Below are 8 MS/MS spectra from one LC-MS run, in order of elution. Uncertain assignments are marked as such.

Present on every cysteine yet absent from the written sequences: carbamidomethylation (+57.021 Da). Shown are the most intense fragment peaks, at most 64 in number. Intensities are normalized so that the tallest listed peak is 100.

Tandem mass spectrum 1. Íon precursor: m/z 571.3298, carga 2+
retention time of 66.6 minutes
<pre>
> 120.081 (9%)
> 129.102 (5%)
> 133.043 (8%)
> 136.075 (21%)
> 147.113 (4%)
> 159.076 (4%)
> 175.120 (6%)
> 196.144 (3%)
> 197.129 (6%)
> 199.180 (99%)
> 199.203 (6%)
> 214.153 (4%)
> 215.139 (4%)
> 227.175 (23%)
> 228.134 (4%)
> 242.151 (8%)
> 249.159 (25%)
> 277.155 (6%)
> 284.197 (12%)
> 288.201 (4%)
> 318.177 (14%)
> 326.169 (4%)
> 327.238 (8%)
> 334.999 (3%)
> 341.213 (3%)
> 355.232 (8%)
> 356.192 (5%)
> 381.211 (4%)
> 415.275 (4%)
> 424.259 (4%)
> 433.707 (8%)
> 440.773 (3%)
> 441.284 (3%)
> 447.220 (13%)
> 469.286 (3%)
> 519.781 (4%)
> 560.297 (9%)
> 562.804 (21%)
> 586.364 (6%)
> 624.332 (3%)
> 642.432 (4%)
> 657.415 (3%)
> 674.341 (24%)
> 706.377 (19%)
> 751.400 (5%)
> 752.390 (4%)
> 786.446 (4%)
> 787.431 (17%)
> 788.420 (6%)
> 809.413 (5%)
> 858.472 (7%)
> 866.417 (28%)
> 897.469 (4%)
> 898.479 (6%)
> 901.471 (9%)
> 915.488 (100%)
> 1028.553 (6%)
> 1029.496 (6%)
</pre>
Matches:
1. LIGAINIENGK: very strong
Monoisotopic mass: 1140.6503 Da | Observed mass: 1140.645 Da | Residues whose order the peaks leave open: N9-G10
Marked peaks:
129.10	y(1)-H2O
147.11	y(1)
199.18	a(2)
227.18	b(2)
228.13	IN internal
242.15	IGA internal
284.20	b(3)
318.18	y(3)
327.24	a(4)
355.23	b(4)
356.19	GAIN internal
447.22	y(4)
560.30	y(5)
674.34	y(6)
787.43	y(7)
858.47	y(8)
897.47	y(9)-H2O
915.49	y(9)

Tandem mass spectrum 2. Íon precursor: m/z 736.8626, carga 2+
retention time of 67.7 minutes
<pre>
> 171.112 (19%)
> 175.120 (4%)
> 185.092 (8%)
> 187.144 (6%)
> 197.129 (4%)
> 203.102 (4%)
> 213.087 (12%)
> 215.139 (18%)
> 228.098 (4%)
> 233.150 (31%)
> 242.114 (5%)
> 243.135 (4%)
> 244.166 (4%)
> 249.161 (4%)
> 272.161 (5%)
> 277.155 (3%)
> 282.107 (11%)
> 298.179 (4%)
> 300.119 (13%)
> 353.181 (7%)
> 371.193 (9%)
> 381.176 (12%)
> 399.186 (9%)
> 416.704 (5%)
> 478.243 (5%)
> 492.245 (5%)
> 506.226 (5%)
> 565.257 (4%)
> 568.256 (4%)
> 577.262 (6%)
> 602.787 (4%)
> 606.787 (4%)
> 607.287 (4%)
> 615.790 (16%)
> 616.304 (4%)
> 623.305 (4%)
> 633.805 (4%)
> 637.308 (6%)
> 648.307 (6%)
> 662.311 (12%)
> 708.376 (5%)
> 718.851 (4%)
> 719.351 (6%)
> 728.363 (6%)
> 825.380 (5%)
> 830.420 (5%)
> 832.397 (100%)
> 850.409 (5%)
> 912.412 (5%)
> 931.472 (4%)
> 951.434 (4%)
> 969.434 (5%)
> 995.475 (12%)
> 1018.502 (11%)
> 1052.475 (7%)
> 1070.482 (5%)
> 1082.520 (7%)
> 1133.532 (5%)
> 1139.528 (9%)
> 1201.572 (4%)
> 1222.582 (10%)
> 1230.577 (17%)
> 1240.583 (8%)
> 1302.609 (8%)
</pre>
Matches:
1. AVTGYKDPYSGTTI: very strong
Monoisotopic mass: 1471.7195 Da | Observed mass: 1471.711 Da | Residues whose order the peaks leave open: A1-V2, G4-Y5, K6-Y9, T13-I14
Marked peaks:
171.11	b(2)
215.14	y(2)-H2O
233.15	y(2)
244.17	a(3)
272.16	b(3)
478.24	y(5)
492.25	b(5)
506.23	PYSGT internal
623.31	y(6)-H2O
662.31	b(13)-H2O^2
728.36	parent-NH3^2
995.48	b(9)
1082.52	b(10)
1139.53	b(11)
1201.57	y(11)
1222.58	b(12)-H2O
1240.58	b(12)
1302.61	y(12)

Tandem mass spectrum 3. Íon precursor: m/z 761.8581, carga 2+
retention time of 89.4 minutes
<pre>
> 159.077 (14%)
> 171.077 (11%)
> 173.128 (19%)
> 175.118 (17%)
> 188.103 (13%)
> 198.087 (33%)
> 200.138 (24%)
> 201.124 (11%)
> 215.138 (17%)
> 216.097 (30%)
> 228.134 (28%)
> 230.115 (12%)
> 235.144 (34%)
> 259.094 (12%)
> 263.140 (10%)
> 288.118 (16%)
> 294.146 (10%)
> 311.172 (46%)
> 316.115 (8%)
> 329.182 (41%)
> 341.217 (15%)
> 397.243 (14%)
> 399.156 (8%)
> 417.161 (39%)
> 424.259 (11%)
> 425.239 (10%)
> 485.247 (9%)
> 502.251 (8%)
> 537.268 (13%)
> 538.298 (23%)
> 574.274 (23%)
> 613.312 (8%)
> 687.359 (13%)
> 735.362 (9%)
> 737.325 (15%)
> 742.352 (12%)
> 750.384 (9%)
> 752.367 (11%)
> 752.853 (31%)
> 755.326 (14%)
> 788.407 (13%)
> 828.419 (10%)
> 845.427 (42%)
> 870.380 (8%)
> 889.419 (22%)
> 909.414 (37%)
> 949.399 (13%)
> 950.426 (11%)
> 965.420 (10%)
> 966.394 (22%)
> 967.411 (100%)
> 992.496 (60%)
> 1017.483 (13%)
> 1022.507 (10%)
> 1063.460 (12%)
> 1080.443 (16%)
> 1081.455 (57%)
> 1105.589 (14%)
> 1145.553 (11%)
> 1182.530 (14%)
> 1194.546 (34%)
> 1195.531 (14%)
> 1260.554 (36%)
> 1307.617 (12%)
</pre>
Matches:
1. QSIINPDW(+31.99)NFEK: strong
Monoisotopic mass: 1521.7100 Da | Protein match: Vesicle-fusing ATPase (NSF, P18708) | Observed mass: 1521.702 Da | Residues whose order the peaks leave open: Q1-S2, P6-D7, N9-K12
Marked peaks:
188.10	a(2)
198.09	b(2)-H2O
216.10	b(2)
311.17	b(3)-H2O
329.18	b(3)
341.22	IIN internal
424.26	b(4)-H2O
425.24	b(4)-NH3
537.27	y(4)
538.30	b(5)-H2O
737.33	y(5)-H2O
750.38	b(7)-H2O
752.85	parent-H2O^2
755.33	y(5)
949.40	y(7)-H2O
967.41	y(7)
1063.46	y(8)-H2O
1081.46	y(8)
1194.55	y(9)
1307.62	y(10)

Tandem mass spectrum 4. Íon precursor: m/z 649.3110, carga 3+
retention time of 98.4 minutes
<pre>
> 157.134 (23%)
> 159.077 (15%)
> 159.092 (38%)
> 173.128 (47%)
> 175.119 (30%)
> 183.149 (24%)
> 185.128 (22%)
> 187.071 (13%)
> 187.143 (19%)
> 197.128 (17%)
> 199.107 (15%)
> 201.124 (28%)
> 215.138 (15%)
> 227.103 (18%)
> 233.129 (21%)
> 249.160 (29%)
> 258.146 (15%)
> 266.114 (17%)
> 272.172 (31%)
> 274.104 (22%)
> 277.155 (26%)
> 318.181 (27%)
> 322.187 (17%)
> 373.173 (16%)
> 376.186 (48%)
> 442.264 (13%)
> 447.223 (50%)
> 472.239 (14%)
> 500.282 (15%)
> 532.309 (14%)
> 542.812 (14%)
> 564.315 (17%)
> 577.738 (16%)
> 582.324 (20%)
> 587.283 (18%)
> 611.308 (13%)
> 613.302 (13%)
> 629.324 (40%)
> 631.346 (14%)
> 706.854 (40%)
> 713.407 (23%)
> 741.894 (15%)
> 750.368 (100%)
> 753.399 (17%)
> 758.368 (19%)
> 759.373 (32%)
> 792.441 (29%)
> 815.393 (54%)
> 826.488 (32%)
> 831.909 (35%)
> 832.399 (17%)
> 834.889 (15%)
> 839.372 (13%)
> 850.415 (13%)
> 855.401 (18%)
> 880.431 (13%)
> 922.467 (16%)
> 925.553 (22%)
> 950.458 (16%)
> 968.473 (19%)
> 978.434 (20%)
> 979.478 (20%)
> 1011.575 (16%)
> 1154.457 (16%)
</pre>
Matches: none found
Observed mass: 1944.911 Da

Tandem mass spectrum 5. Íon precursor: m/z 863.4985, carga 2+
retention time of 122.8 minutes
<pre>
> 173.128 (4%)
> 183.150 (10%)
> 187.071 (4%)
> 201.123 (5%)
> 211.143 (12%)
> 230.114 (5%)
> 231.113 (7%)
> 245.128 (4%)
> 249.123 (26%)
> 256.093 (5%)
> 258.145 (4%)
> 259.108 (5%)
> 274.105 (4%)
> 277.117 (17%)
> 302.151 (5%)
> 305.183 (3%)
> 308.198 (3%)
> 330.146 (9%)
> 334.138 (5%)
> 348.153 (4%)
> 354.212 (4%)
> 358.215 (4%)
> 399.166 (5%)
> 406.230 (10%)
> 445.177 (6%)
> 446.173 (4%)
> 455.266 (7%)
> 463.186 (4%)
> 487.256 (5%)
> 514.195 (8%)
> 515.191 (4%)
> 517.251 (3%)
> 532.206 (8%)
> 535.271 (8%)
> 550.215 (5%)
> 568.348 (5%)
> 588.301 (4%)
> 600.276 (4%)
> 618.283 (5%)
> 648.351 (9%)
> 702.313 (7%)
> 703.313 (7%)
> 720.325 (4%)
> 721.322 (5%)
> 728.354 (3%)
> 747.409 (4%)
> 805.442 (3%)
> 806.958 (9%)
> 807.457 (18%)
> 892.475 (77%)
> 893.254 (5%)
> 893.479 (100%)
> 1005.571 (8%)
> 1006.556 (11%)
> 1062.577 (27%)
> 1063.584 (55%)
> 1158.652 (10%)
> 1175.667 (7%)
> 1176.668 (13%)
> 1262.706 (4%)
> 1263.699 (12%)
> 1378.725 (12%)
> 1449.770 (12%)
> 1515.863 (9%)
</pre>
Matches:
1. IPPLFPQKPLSLFQT: weak
Observed mass: 1724.982 Da
Marked peaks:
183.15	a(2)
211.14	b(2)
230.11	y(2)-H2O
308.20	b(3)
568.35	b(5)
805.44	y(7)
806.96	y(14)^2
1158.65	y(10)
1515.86	y(13)

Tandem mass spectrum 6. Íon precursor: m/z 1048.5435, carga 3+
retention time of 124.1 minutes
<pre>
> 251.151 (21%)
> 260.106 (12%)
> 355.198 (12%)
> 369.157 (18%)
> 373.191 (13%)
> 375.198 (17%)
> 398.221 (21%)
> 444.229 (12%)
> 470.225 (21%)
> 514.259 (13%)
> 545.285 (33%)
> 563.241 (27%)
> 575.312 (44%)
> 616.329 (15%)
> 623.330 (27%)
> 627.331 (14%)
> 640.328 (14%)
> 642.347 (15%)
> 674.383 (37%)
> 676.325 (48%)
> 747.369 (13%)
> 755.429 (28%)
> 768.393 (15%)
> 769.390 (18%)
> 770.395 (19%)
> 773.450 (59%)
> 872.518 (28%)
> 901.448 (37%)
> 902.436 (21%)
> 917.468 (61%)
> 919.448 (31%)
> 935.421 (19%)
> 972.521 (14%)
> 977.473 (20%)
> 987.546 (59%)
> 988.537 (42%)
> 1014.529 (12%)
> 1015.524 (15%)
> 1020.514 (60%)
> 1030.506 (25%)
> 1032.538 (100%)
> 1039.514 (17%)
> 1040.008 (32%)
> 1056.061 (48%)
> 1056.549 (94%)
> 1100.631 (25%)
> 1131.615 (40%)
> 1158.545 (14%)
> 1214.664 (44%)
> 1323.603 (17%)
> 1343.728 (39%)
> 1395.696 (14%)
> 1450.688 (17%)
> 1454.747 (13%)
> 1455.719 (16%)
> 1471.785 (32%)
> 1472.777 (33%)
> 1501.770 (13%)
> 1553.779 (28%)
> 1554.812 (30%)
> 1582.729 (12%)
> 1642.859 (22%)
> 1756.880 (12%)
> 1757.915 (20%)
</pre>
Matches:
1. YNKPSETVIPGTVDGLQENLDVVVSLAER via the M+1 peak: strong
2. YNKPSETVIPGTVDGLQ(+0.98)ENLDVVVSLAER: very weak
The extra dalton could be deamidation or an isotope peak.
Monoisotopic mass: 3141.6194 Da | Observed mass: 3142.609 Da (M+1 peak) | Residues whose order the peaks leave open: Y1-V8, P10-V13, G15-L16, S25-L26, A27-R29
Marked peaks for the leading candidate:
260.11	b(2)-H2O
355.20	PGTV internal
375.20	y(3)
470.23	PGTVD internal
575.31	y(5)
627.33	PSETVI internal
674.38	y(6)
755.43	y(7)-H2O
773.45	y(7)
872.52	y(8)
901.45	b(8)-H2O
902.44	b(8)-NH3
919.45	b(8)
987.55	y(9)
1014.53	b(9)-H2O
1015.52	b(9)-NH3
1032.54	b(9)
1056.06	y(20)^2
1100.63	y(10)
1214.66	y(11)
1343.73	y(12)
1454.75	y(13)-NH3
1471.79	y(13)
1472.78	y(13) 13C
1501.77	b(14)
1756.88	y(16)

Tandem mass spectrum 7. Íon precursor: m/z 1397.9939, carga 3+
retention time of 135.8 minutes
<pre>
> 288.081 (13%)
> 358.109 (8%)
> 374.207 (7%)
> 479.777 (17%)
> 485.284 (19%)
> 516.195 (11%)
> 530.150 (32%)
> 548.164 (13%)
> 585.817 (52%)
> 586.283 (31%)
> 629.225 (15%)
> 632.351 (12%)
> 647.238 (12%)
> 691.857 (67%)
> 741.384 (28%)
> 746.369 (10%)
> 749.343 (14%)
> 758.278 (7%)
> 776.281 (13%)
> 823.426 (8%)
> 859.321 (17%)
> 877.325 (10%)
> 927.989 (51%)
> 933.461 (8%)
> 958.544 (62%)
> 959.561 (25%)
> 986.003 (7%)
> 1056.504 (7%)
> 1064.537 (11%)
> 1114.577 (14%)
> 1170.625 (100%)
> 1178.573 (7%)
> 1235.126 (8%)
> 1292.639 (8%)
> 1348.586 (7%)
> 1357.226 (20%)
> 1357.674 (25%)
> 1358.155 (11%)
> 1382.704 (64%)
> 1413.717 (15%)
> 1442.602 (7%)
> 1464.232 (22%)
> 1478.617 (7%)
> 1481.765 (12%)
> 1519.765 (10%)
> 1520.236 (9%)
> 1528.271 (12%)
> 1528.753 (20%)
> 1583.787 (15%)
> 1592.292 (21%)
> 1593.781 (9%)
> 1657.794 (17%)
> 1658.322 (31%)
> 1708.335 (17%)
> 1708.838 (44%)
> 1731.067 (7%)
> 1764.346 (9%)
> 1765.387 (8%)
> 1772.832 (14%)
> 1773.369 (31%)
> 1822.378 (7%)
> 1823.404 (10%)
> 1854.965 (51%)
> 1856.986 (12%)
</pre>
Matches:
1. EMDGDVETMQQTIEDLEVASDPLYVPDPDPTKFPVNR via the M+1 peak: strong
Monoisotopic mass: 4189.9348 Da | Observed mass: 4190.960 Da (M+1 peak) | Residues whose order the peaks leave open: E1-D5, E17-V18, A19-D21, P22-Y24, P26-D27, P28-D29, P30-K32, P34-R37
Marked peaks:
288.08	DGD internal
358.11	b(3)-H2O
374.21	PLY internal
479.78	y(8)^2
485.28	y(4)
530.15	b(5)-H2O
548.16	b(5)
585.82	y(10)^2
629.23	b(6)-H2O
632.35	y(5)
647.24	b(6)
691.86	y(12)^2
741.38	y(13)^2
758.28	b(7)-H2O
776.28	b(7)
859.32	b(8)-H2O
877.33	b(8)
927.99	y(16)^2
958.54	y(8)
1064.54	y(19)^2
1170.63	y(10)
1178.57	y(21)^2
1235.13	y(22)^2
1292.64	y(23)^2
1382.70	y(12)
1413.72	y(25)^2
1464.23	y(26)^2
1478.62	b(13)
1481.77	y(13)
1519.77	y(27)-NH3^2
1528.27	y(27)^2
1583.79	y(28)-NH3^2
1592.29	y(28)^2
1657.79	y(29)^2
1708.34	y(30)^2
1708.84	y(30)^2 13C
1764.35	y(31)-NH3^2
1772.83	y(31)^2
1822.38	y(32)^2
1854.97	y(16)

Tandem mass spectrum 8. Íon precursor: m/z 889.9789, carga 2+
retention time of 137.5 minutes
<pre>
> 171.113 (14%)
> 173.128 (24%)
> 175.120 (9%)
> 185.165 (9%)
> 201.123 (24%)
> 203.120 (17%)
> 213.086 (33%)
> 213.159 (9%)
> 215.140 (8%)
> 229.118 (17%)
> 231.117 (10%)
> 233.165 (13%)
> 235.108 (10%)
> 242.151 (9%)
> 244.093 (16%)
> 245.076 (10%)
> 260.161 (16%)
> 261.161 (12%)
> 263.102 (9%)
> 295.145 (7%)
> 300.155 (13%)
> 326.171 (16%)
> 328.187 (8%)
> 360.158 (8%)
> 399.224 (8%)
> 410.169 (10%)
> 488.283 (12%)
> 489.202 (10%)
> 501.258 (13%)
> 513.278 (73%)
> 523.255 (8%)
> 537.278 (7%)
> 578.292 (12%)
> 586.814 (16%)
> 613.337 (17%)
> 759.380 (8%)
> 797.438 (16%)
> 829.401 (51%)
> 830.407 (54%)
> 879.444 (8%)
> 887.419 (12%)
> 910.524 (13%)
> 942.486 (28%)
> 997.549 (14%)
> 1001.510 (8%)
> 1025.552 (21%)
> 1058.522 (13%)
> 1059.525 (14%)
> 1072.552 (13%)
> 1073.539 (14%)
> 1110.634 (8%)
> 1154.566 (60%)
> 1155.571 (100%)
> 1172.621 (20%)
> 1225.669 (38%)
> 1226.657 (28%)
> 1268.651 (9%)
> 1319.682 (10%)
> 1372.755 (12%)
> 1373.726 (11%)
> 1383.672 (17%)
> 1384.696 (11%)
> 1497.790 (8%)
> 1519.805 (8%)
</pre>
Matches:
1. LAVLDLPDLPEDELAR: moderate
Observed mass: 1777.943 Da
Marked peaks:
175.12	y(1)
488.28	y(4)
829.40	y(7)
830.41	y(7) 13C
942.49	y(8)
1154.57	y(10)

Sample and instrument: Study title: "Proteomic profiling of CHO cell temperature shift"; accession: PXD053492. The material is from Cricetulus griseus. Protein digestion was performed with trypsin. Fragmentation: HCD; instrument: Orbitrap Eclipse.